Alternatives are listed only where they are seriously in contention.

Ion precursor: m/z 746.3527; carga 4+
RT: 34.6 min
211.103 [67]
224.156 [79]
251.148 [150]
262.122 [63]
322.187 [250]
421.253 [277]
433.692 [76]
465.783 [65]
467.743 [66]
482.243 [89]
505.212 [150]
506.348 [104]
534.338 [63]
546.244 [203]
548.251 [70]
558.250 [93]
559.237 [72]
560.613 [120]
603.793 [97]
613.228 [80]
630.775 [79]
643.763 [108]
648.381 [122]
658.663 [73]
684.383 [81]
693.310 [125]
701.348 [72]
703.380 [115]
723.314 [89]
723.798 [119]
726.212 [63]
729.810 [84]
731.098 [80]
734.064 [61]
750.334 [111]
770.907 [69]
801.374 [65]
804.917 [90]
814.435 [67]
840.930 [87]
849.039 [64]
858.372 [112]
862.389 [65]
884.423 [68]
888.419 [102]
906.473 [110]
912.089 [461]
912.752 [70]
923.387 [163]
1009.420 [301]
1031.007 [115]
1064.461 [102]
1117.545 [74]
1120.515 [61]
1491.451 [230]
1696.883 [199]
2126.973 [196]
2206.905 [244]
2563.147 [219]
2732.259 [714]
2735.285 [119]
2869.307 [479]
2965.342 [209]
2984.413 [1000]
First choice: LHAVINKPGQFEGFSANYSGDGFSHM(+15.99)R
Conf.: confident, 99%
Modified residues: oxidation on M26
Calculated mass: 2981.3879 Da
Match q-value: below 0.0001
Organism: Caulobacter vibrioides
Explained peaks: 546.244 [y4], 693.310 [y5], 750.334 [y6], 1009.420 [y9], 505.212 [y9(2+)], 643.763 [y11(2+)], 2206.905 [y20], 2732.259 [y25], 2869.307 [y26], 251.148 [b2], 322.187 [b3], 421.253 [b4], 534.338 [b5], 648.381 [b6], 465.783 [b9(2+)], 1696.883 [b16], 658.663 [b18(3+)], 1031.007 [b19(2+)], 482.243 [y4-64], 804.917 [b15-17(2+)], 506.348 [a5]

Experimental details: The sample under study is from Caulobacter vibrioides NA1000. Sample conditions: strain: NA1000; material: whole cells. Enzyme used for proteolysis: trypsin. Data acquired on timsTOF Pro.